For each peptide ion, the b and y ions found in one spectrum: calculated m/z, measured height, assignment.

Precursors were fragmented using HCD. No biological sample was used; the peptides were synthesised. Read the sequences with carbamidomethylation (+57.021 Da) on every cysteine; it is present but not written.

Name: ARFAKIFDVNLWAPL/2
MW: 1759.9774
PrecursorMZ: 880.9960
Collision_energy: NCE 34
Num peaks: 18
132.10 6 y1
229.15 100 y2
300.19 9 y3
446.25 5 b4
574.35 7 b5
581.82 7 b10^2
638.36 4 b11^2
687.43 3 b6
766.92 17 b13^2
767.43 9 y13^2
834.50 4 b7
949.53 24 b8
1048.59 8 b9
1162.64 5 b10
1275.72 12 b11
1461.80 10 b12
1532.84 18 b13
1533.85 9 y13

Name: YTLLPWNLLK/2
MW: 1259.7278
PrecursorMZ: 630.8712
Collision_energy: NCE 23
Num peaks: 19
147.11 2 y1
260.20 2 y2
265.12 14 b2
373.28 1 y3
378.20 24 b3
385.73 7 y6^2
442.27 1 y7^2
487.32 1 y4
491.29 24 b4
498.82 2 y8^2
549.34 1 y9^2
588.34 1 b5
673.40 2 y5
770.46 100 y6
883.54 18 y7
996.62 24 y8
1001.55 1 b8
1097.67 3 y9
1114.63 2 b9

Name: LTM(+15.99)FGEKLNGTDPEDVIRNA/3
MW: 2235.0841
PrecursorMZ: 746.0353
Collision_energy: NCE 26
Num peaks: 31
204.10 4 y2
215.14 16 b2
360.20 7 y3
362.17 11 b3
457.24 100 y8^2
473.28 14 y4
509.24 6 b4
514.75 15 y9^2
525.77 5 b9^2
566.26 4 b5
572.35 12 y5
604.80 3 b11^2
662.32 30 b12^2
687.38 24 y6
695.31 4 b6
771.40 6 y14^2
775.36 4 b14^2
816.42 19 y7
823.40 3 b7
832.88 4 b15^2
835.92 5 y15^2
864.43 27 y16^2
913.47 71 y8
936.49 6 b8
937.97 52 y17^2
1011.48 33 y18^2
1028.50 14 y9
1062.01 6 y19^2
1107.55 3 b10
1208.60 4 b11
1323.62 16 b12

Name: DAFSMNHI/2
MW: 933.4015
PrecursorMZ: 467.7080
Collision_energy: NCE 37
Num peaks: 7
132.10 62 y1
187.07 49 b2
269.16 100 y2
383.20 26 y3
514.24 17 y4
601.28 59 y5
748.34 22 y6

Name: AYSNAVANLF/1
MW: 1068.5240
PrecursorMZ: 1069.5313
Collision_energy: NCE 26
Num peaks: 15
235.11 2 b2
279.17 3 y2
322.14 2 b3
393.21 3 y3
436.18 11 b4
464.25 4 y4
507.22 56 b5
563.32 8 y5
606.29 56 b6
634.36 4 y6
677.33 27 b7
748.40 1 y7
791.37 26 b8
835.43 3 y8
904.45 100 b9

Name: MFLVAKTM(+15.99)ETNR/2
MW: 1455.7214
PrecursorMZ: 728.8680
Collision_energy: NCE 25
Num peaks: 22
175.12 14 y1
279.12 61 b2
289.16 3 y2
390.21 13 y3
392.20 88 b3
448.22 6 y7^2
483.74 18 y8^2
491.27 28 b4
519.25 4 y4
533.27 35 y9^2
562.31 18 b5
589.81 66 y10^2
663.35 16 y11^2
666.29 13 y5
690.40 6 b6
767.34 60 y6
791.45 10 b7
895.43 51 y7
966.47 100 y8
1065.54 39 y9
1067.53 3 b9
1178.62 12 y10

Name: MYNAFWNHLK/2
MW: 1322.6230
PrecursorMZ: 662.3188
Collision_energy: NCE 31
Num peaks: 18
147.11 21 y1
260.20 15 y2
295.11 51 b2
397.26 34 y3
409.15 46 b3
422.73 6 y6^2
458.25 2 y7^2
480.19 18 b4
511.30 31 y4
515.27 14 y8^2
596.80 18 y9^2
697.38 58 y5
844.45 74 y6
915.48 55 y7
1029.53 100 y8
1064.44 3 b8
1177.52 3 b9
1192.59 22 y9

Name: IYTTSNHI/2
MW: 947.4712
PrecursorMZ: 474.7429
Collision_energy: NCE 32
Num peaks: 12
132.10 2 y1
269.16 43 y2
277.15 24 b2
336.67 1 y6^2
378.20 3 b3
383.20 11 y3
409.20 12 b7^2
470.24 18 y4
571.28 28 y5
672.33 100 y6
817.38 20 b7
835.39 37 y7

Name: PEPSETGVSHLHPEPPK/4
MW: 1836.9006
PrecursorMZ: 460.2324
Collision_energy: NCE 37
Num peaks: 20
147.11 13 y1
171.11 2 y3^2
227.10 41 b2
244.17 41 y2
284.16 8 y5^2
324.16 21 b3
341.22 100 y3
411.19 8 b4
477.76 4 y8^2
521.28 8 y9^2
540.23 3 b5
567.31 14 y5
599.32 2 y11^2
636.30 5 b12^2
649.85 2 y12^2
698.30 2 b7
704.37 7 y6
714.37 2 y13^2
817.46 3 y7
954.52 1 y8

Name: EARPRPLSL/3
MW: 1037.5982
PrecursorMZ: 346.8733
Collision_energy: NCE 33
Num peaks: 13
132.10 100 y1
201.09 2 b2
219.13 22 y2
305.67 26 b5^2
332.22 28 y3
354.20 35 b6^2
357.19 17 b3
410.74 50 b7^2
454.26 39 b8^2
455.29 11 y8^2
610.34 3 b5
707.39 5 b6
820.48 7 b7

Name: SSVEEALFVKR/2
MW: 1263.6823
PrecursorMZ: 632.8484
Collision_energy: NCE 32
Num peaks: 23
175.07 29 b2
175.12 30 y1
274.14 15 b3
303.21 16 y2
331.72 2 y5^2
367.24 4 y6^2
402.28 22 y3
403.18 14 b4
431.76 9 y7^2
496.28 22 y8^2
532.22 6 b5
545.82 36 y9^2
549.35 57 y4
589.33 15 y10^2
603.26 6 b6
662.43 53 y5
716.35 2 b7
733.47 80 y6
862.51 85 y7
962.48 1 b9
991.56 100 y8
1090.63 17 y9
1177.66 1 y10

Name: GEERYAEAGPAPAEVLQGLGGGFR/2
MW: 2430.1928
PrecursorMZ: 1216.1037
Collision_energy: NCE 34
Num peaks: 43
175.12 33 y1
187.07 5 b2
316.11 3 b3
322.19 4 y2
379.21 5 y3
436.23 6 y4
472.22 28 b4
493.25 17 y5
606.34 6 y6
635.28 5 b5
650.30 3 b13^2
650.85 2 y13^2
663.36 21 y7
706.32 9 b6
714.82 3 b14^2
734.90 1 y15^2
763.41 1 y16^2
764.36 2 b15^2
791.42 12 y8
835.36 54 b7
863.45 2 y18^2
904.50 14 y9
906.40 15 b8
913.44 3 b18^2
963.42 16 b9
1003.57 30 y10
1058.55 37 y21^2
1060.47 2 b10
1123.07 100 y22^2
1131.51 32 b11
1187.59 3 y23^2
1203.65 4 y12
1299.60 5 b13
1300.70 38 y13
1371.74 4 y14
1428.64 21 b14
1468.79 22 y15
1525.81 32 y16
1596.85 35 y17
1640.79 8 b16
1725.89 8 y18
1768.85 5 b17
1959.99 5 y20

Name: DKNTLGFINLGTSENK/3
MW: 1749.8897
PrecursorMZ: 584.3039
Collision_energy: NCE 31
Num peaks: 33
131.08 1 y2^2
147.11 8 y1
244.13 10 b2
261.16 23 y2
289.64 1 y5^2
315.17 1 b6^2
358.17 5 b3
374.70 7 y7^2
388.70 3 b7^2
390.20 5 y3
431.72 1 y8^2
445.24 1 b8^2
459.22 7 b4
477.23 20 y4
488.26 2 y9^2
502.26 2 b9^2
558.81 3 b10^2
572.30 9 b5
578.28 22 y5
587.32 1 b11^2
629.33 18 b6
635.30 100 y6
697.37 2 y13^2
748.38 26 y7
754.39 2 y14^2
776.39 38 b7
818.44 1 y15^2
862.43 33 y8
889.48 9 b8
975.51 4 y9
1003.52 13 b9
1116.60 1 b10
1179.60 1 y11